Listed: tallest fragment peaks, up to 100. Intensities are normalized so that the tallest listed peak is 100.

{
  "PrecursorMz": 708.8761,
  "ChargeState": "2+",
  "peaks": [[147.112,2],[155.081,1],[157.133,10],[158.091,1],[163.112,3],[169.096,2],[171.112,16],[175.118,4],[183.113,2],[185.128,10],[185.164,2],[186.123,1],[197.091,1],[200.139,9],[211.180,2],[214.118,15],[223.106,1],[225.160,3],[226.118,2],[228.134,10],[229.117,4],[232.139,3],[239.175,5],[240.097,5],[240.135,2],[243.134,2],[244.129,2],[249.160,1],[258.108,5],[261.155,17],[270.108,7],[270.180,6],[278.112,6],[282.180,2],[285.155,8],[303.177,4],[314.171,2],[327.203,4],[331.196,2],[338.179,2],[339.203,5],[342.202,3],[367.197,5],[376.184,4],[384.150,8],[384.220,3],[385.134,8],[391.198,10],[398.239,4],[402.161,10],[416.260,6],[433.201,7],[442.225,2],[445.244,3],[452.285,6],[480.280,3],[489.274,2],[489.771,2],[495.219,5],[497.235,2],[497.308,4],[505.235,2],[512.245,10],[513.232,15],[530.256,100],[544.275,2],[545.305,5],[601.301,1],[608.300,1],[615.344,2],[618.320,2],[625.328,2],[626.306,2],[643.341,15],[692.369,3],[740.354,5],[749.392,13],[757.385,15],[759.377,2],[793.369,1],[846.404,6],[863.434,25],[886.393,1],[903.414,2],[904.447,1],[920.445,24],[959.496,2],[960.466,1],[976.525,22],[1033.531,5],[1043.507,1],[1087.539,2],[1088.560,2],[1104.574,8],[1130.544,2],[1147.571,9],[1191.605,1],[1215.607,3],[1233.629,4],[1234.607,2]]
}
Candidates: {"GLVNLYNLPGDNK": "99%"}
Mods: none | Formula: C63H101N17O20 | Calculated mass: 1415.7409 Da | From protein: Mediator of RNA polymerase II transcription subunit 1 (MED1, Q15648) | Residues: 156-168 | Protein's organism: Homo sapiens | Observed mass: 1415.738 Da
Fragment ions: 147.112 [y1], 155.081 [internal PG], 171.112 [b2], 186.123 [internal VN-CO], 200.139 [internal NL-CO], 214.118 [internal VN], 228.134 [internal NL], 244.129 [y2-NH3], 261.155 [y2], 270.108 [internal PGD], 270.180 [b3], 278.112 [internal YN], 327.203 [internal LVN], 367.197 [b4-NH3], 376.184 [y3], 384.150 [internal PGDN], 384.220 [b4], 391.198 [internal NLY], 433.201 [y4], 480.280 [b5-NH3], 497.308 [b5], 512.245 [y5-H2O], 513.232 [y5-NH3], 530.256 [y5], 625.328 [y6-H2O], 626.306 [y6-NH3], 643.341 [y6], 740.354 [y7-NH3], 757.385 [y7], 903.414 [y8-NH3], 920.445 [y8], 1033.531 [y9], 1130.544 [y10-NH3], 1147.571 [y10]

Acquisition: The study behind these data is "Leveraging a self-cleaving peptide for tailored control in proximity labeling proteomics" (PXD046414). Organism(s): Homo sapiens. Conditions of this sample: material: cells; extract: streptavidin pull-down of biotinylated proteins. Peptides were generated by digestion with trypsin. The instrument in this experiment was Q Exactive HF. Note that fragments of known charge are reported as if singly charged.